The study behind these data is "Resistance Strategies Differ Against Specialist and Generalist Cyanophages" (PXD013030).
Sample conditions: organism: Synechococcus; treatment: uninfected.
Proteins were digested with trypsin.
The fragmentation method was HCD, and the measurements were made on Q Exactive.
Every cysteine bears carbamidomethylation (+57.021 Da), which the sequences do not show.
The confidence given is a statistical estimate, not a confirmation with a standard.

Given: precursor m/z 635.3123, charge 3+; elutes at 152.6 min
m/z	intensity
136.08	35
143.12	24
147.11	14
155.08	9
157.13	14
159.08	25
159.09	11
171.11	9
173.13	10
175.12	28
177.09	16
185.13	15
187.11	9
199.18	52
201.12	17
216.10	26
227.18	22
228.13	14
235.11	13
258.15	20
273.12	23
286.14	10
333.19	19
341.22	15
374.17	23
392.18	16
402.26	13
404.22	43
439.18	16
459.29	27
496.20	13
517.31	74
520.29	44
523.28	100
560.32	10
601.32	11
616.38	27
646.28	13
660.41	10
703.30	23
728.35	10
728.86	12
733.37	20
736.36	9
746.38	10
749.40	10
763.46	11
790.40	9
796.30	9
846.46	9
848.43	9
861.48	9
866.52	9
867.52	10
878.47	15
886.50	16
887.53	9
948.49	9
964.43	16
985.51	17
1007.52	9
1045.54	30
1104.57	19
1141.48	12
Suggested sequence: M[+15.9949]LQQEGPPEDFVIATGR
Assignment confidence: secure
Chemical formula: C82H130N22O28S
Precursor error: +0.3 ppm
Intensity explained: 27%
Bond coverage: 11 of 16
Measured neutral mass: 1902.915 Da
Order not shown by the fragments: M1-E5, T15-G16
Peak identities: y(1) (175.12), y(3) (333.19), y(4) (404.22), y(5) (517.31), y(6) (616.38), y(7) (763.46), y(8) (878.47), y(9) (1007.52), y(10) (1104.57), y(11)(2+) (601.32), b(5) (646.28), b(6) (703.30), b(10) (1141.48), b(7)-64 (736.36), int PPED (439.18)